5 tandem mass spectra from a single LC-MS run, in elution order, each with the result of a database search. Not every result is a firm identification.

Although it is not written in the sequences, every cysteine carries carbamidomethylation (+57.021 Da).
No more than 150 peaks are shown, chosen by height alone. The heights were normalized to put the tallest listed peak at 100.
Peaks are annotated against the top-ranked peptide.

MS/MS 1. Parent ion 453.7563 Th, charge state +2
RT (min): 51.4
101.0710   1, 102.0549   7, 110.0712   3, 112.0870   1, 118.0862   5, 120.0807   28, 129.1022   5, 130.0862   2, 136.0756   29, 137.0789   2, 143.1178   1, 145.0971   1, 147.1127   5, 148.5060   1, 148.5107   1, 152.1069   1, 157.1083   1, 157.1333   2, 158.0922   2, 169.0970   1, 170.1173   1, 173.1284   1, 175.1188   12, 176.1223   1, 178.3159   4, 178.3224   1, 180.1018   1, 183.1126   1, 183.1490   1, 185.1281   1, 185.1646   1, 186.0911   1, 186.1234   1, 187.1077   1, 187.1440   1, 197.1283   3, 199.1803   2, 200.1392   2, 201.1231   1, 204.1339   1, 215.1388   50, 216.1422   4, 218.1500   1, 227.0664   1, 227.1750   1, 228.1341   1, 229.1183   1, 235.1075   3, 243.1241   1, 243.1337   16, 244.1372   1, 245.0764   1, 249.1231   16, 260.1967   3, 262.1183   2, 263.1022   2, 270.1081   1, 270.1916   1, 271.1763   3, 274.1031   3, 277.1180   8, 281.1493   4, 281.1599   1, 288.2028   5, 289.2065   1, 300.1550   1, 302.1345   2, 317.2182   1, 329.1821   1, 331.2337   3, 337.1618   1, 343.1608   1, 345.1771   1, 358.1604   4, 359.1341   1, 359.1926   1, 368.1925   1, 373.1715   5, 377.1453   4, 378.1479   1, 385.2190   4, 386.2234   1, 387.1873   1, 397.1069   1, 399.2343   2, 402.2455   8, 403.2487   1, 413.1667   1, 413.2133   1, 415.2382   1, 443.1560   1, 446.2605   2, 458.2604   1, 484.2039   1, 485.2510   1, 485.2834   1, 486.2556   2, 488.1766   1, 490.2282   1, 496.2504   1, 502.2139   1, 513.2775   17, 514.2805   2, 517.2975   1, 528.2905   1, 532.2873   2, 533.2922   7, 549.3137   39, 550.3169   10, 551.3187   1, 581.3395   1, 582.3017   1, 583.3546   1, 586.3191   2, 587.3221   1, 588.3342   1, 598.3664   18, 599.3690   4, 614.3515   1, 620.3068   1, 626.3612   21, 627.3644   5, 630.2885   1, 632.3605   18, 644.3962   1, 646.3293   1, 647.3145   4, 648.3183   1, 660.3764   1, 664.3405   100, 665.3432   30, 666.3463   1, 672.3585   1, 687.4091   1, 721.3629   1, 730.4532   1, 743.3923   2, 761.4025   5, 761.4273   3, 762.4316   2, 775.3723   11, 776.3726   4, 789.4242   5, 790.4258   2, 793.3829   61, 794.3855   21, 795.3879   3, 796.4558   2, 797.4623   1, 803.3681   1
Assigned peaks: -
Rank 1: unidentified

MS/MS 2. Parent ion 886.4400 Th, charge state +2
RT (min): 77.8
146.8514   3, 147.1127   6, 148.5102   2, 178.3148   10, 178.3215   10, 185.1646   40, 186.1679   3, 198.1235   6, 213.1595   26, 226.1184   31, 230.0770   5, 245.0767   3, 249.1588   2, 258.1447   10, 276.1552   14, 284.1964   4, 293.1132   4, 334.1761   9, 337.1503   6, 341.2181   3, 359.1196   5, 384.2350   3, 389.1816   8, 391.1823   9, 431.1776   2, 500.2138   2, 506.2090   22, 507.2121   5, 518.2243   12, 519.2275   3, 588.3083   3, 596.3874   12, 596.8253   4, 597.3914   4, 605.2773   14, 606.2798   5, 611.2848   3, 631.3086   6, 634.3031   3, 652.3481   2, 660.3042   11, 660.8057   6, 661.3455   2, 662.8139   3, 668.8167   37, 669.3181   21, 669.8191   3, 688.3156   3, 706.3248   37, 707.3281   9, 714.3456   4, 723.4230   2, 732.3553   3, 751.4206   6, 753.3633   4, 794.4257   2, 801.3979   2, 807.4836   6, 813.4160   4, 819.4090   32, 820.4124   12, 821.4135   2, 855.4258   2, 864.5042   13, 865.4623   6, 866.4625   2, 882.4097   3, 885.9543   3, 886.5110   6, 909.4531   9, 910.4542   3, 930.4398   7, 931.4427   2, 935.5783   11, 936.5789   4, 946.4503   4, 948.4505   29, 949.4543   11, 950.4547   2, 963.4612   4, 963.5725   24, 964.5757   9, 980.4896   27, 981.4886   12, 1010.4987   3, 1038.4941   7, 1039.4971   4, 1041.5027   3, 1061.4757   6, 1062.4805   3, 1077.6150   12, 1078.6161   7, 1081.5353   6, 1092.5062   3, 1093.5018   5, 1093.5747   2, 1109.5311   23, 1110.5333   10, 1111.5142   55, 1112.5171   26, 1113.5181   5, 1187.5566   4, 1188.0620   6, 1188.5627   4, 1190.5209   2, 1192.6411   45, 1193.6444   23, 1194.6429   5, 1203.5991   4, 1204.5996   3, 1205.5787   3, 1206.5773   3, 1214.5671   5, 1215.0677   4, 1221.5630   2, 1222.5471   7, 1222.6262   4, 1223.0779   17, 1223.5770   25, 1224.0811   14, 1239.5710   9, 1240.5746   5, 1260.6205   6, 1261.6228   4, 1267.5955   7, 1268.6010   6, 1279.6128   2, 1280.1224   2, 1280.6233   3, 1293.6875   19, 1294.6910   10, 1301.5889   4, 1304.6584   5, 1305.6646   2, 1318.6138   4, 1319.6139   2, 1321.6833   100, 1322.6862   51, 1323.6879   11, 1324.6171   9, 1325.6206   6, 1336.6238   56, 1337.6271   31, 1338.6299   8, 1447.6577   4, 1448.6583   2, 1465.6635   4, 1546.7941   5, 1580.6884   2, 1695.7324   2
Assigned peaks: -
Rank 1: no reliable match

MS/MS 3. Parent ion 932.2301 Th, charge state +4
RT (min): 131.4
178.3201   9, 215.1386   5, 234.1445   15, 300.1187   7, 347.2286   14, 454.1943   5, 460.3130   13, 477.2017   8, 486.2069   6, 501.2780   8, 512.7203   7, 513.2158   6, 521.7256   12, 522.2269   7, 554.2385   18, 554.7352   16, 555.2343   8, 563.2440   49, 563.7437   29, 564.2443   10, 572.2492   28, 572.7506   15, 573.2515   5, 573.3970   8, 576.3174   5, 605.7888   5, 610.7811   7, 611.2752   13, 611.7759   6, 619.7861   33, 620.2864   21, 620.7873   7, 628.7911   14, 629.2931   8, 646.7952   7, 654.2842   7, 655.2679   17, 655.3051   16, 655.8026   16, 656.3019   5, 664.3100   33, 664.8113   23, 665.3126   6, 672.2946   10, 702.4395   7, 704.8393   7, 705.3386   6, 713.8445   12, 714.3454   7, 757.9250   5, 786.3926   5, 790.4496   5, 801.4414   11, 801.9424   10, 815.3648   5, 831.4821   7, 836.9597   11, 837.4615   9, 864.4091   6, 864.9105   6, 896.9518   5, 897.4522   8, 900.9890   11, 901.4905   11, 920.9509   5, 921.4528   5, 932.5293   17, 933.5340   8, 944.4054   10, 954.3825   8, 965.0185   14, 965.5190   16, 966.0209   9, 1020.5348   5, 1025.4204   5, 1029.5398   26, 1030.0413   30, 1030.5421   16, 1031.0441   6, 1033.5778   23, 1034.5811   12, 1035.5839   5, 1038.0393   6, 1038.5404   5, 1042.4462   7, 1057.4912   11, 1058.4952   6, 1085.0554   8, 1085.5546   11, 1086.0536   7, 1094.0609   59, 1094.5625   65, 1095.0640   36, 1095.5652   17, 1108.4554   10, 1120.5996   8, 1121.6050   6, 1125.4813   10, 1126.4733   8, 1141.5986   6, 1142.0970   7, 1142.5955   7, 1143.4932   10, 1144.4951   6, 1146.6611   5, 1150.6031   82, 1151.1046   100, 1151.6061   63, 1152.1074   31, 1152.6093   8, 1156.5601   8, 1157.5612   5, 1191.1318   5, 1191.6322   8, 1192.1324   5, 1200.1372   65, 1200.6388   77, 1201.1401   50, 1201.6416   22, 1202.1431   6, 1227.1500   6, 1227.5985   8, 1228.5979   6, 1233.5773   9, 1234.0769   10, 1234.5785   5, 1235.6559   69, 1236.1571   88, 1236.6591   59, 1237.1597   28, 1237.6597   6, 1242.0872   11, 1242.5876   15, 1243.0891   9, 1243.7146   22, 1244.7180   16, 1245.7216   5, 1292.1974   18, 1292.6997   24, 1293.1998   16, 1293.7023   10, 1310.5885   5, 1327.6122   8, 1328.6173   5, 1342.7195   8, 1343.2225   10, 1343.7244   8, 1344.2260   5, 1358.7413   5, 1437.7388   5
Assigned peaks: y2+ +SK at 234.1445, y3+ +L at 347.2286, y4+ +L at 460.3130, y5+ +L at 573.3970, y6+ +E at 702.4395, y7+ +E at 831.4821, b6+ at 672.2946, b9++ +PSD at 486.2069, b10+ +A at 1042.4462, b10++ at 521.7256, b11+ +T at 1143.4932, b11++ at 572.2492, b12++ +L at 628.7911, b13+ +A at 1327.6122, b13++ at 664.3100, b14++ +V at 713.8445, b6-H2O+ at 654.2842, b6-NH3+ at 655.2679, b9-NH3+ at 954.3825, b9-H2O++ at 477.2017, b10-NH3+ at 1025.4204, b10-H2O++ at 512.7203, b10-NH3++ at 513.2158, b11-H2O+ at 1125.4813, b11-H2O++ at 563.2440, b12-H2O++ at 619.7861, b13-NH3+ at 1310.5885, b13-H2O++ at 655.3051, b14-H2O++ at 704.8393, internal DPS at 300.1187, b10++ 13C at 522.2269, b11-H2O++ 13C at 563.7437, b11-H2O++ 13C2 at 564.2443, b11++ 13C at 572.7506, b11++ 13C2 at 573.2515, b12-H2O++ 13C at 620.2864, b12-H2O++ 13C2 at 620.7873, b12++ 13C at 629.2931, b13-H2O++ 13C at 655.8026, b13-H2O++ 13C2 at 656.3019, b13++ 13C at 664.8113, b13++ 13C2 at 665.3126, b14-H2O++ 13C at 705.3386, b14++ 13C at 714.3454, b11+ 13C at 1144.4951, b13+ 13C at 1328.6173
Rank 1: QADKNDPSDATLAVIEEQQANRDPLTAEELLLSK with an M+3 precursor
ID confidence: fairly confident

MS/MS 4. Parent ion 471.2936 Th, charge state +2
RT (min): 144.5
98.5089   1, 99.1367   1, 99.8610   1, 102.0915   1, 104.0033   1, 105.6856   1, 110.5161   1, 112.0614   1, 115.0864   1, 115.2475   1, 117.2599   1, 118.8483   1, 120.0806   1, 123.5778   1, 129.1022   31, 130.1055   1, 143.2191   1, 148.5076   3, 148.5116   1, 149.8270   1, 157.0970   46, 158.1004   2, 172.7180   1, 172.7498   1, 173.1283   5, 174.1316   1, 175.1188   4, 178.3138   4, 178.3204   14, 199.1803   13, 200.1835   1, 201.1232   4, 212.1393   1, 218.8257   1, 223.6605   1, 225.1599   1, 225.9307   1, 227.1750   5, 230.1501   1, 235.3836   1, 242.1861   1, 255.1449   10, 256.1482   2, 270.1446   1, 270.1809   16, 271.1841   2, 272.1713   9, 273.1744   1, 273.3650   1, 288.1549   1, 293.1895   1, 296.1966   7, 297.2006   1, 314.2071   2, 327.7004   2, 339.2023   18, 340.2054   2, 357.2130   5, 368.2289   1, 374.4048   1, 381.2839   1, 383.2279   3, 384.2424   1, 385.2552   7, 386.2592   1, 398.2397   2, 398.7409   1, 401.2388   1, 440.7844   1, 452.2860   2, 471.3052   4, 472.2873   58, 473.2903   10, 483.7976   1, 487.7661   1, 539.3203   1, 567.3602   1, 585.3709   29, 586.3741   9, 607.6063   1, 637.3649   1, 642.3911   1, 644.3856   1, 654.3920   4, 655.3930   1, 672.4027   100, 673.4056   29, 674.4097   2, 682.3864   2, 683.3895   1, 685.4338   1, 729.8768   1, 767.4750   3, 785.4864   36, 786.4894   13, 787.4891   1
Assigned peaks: y1+ +R at 175.1188, y2+ +P at 272.1713, y3+ +L at 385.2552, y5+ +IS at 585.3709, y5++ at 293.1895, y6+ +S at 672.4027, y7+ +L at 785.4864, b1+ +(+43.01)-L at 157.0970, b2+ +L at 270.1809, b3+ +S at 357.2130, y2-NH3+ at 255.1449, y3-NH3+ at 368.2289, y5-H2O+ at 567.3602, y6-H2O+ at 654.3920, y6-H2O++ at 327.7004, y7-H2O++ at 384.2424, b3-H2O+ at 339.2023, b4-H2O+ at 452.2860, b5-H2O+ at 539.3203, a1+ at 129.1022, a2+ at 242.1861, internal LS-CO at 173.1283, internal LS at 201.1232, internal SIS-H2O at 270.1446, internal SIS at 288.1549, internal LSI-H2O at 296.1966, internal LSI at 314.2071, internal LSIS at 401.2388, a1+ 13C at 130.1055, b1+ 13C at 158.1004, internal LS-CO 13C at 174.1316, y2-NH3+ 13C at 256.1482, b2+ 13C at 271.1841, y2+ 13C at 273.1744, internal LSI-H2O 13C at 297.2006, b3-H2O+ 13C at 340.2054, y3+ 13C at 386.2592, y5+ 13C at 586.3741, y6-H2O+ 13C at 655.3930, y6+ 13C at 673.4056, y6+ 13C2 at 674.4097, y7+ 13C at 786.4894, y7+ 13C2 at 787.4891
Rank 1: (+43.01)-LLSISLPR
ID confidence: fairly confident

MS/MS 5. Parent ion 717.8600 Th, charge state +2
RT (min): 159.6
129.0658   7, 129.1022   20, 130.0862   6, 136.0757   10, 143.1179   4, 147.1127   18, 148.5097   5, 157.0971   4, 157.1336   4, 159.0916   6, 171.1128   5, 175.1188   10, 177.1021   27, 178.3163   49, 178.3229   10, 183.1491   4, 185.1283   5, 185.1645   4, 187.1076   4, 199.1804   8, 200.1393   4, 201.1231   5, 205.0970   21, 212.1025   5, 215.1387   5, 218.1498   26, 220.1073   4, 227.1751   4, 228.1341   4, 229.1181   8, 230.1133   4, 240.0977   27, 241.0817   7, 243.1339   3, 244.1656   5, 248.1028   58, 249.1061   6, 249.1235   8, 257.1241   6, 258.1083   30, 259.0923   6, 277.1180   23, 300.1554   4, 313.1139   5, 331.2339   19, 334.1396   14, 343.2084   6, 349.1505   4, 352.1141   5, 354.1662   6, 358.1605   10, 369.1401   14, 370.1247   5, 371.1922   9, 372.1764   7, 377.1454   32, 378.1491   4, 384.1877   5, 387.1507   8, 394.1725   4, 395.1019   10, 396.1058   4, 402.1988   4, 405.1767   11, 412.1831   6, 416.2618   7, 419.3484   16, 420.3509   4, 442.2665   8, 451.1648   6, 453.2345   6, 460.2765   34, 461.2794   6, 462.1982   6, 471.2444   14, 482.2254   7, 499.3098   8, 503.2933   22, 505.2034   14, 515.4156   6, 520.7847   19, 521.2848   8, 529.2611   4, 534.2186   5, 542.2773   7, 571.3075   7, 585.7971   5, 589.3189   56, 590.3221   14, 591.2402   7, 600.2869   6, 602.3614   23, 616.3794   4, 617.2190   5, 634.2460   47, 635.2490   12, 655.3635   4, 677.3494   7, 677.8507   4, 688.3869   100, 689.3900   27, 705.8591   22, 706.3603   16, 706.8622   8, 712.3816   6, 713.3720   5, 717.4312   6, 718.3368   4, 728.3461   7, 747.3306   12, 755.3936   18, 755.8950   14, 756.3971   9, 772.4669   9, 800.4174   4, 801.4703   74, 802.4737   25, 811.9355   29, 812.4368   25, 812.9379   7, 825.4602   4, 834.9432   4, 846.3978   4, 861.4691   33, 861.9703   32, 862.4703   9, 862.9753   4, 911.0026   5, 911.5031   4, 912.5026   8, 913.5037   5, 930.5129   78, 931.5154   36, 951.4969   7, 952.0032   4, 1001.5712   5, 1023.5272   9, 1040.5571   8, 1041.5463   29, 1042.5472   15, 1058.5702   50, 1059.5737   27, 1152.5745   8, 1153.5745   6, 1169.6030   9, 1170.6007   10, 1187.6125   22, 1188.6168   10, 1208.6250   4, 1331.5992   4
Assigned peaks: y1+ +K at 147.1127, y2+ +A at 218.1498, y3+ +L at 331.2339, y4+ +E at 460.2765, y5+ +E at 589.3189, y6+ +V at 688.3869, y7+ +I at 801.4703, y8+ +E at 930.5129, y9+ +Q at 1058.5702, y10+ +E at 1187.6125, b2+ +(+43.01)-GF at 248.1028, b3+ +E at 377.1454, b4+ +Q at 505.2034, b5+ +E at 634.2460, b6+ +I at 747.3306, b7+ +V at 846.3978, y1-H2O+ at 129.1022, y1-NH3+ at 130.0862, y2-H2O+ at 200.1393, y2-NH3+ at 201.1231, y4-H2O+ at 442.2665, y5-H2O+ at 571.3075, y8-H2O+ at 912.5026, y9-H2O+ at 1040.5571, y9-NH3+ at 1041.5463, y9-H2O++ at 520.7847, y10-H2O+ at 1169.6030, y10-NH3++ at 585.7971, b5-NH3+ at 617.2190, a2+ at 220.1073, a3+ at 349.1505, internal LA-CO at 157.1336, internal LA at 185.1283, internal EI-CO at 215.1387, internal VE at 229.1181, internal EQ-CO at 230.1133, internal EQ-H2O at 240.0977, internal EE-H2O at 241.0817, internal EI at 243.1339, internal FE-CO at 249.1235, internal EQ at 258.1083, internal EE at 259.0923, internal FE at 277.1180, internal EEL-H2O at 354.1662, internal VEE at 358.1605, internal EQE-H2O at 369.1401, internal QEI at 371.1922, internal EEL at 372.1764, internal EQE at 387.1507, internal FEQ at 405.1767, internal EIVE at 471.2444, internal FEQE at 534.2186, b2+ 13C at 249.1061, b3+ 13C at 378.1491, y4+ 13C at 461.2794, y9-H2O++ 13C at 521.2848, y5+ 13C at 590.3221, b5+ 13C at 635.2490, y6+ 13C at 689.3900, y7+ 13C at 802.4737, y8-H2O+ 13C at 913.5037, y8+ 13C at 931.5154, y9-NH3+ 13C at 1042.5472, y9+ 13C at 1059.5737, y10-H2O+ 13C at 1170.6007, y10+ 13C at 1188.6168
Rank 1: (+43.01)-GFEQEIVEELAK
ID confidence: fairly confident

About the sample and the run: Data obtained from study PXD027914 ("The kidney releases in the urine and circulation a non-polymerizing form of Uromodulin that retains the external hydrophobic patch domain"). Recorded for this sample: organism: Homo sapiens; method: Orbitrap Fusion Lumos, trypsin digest, EThcD. enzyme=trypsin. MS2 fragmentation method: HCD.